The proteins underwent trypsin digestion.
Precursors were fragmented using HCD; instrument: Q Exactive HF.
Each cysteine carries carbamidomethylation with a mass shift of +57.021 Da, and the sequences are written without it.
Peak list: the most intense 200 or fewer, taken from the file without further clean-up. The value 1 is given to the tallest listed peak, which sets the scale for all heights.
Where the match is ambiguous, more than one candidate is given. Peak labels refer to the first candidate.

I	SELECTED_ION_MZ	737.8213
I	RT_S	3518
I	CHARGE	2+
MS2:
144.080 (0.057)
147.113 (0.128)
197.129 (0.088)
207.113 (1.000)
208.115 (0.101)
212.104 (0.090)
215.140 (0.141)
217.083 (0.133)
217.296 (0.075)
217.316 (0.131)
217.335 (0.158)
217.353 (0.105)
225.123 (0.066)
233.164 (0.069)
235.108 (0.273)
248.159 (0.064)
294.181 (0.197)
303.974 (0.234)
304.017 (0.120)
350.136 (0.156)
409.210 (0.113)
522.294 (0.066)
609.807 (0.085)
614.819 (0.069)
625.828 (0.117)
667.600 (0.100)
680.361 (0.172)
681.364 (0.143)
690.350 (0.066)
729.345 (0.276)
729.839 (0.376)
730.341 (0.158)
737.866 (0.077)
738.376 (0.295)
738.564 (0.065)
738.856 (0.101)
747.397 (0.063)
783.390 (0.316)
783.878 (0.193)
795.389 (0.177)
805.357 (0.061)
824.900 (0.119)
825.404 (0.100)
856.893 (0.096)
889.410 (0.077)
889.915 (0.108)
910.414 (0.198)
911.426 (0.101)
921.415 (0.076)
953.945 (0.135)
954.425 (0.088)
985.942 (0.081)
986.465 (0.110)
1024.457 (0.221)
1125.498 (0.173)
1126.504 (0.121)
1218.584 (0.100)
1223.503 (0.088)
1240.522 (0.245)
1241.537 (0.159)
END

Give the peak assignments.
y(1) +K at 147.113; y(2) +F at 294.181; y(3) +D at 409.210; y(4) +L at 522.294; y(6) +GT at 680.361; y(7) +D at 795.389; y(8) +D at 910.414; y(9) +N at 1024.457; y(10) +T at 1125.498; y(11) +D at 1240.522; b(2) +SF at 235.108; b(3) +D at 350.136; y(11)-NH3 at 1223.503; a(2) at 207.113; internal-TL-H2O at 197.129; internal-TL at 215.140; internal-DT at 217.083; a(2) isotope at 208.115; y(6) isotope at 681.364; y(10) isotope at 1126.504

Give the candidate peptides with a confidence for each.
SFDTNDDGTLDFK (99%)

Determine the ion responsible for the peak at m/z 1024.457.
You are looking at y(9) at m/z 1024.457, which corresponds to the last 9 residues (NDDGTLDFK), charge 1+.

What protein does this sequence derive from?
Recoverin (rcvrn2, Q6PC38), residues 72 to 84.

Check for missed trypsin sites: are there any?
It has none.

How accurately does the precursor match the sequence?
Taking 737.8203 as the calculated m/z, the error equals +1.4 ppm.